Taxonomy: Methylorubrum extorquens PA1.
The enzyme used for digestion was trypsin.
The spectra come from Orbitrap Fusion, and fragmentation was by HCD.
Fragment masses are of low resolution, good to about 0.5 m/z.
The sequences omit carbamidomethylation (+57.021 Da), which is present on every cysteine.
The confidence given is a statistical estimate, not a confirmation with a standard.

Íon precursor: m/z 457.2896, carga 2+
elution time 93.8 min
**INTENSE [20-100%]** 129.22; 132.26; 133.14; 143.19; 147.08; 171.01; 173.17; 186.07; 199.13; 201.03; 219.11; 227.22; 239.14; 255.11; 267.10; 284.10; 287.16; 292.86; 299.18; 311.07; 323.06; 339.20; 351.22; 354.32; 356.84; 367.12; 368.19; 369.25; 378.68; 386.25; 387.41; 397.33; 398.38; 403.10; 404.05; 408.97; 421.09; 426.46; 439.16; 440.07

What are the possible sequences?
ILGILGQSI
ID confidence: near certain, 99%

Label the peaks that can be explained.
{"y1": 132.26, "a2": 199.13, "y2": 219.11, "b2": 227.22, "b3": 284.10, "b4": 397.33}

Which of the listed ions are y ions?
y1 and y2.

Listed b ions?
b2, b3 and b4.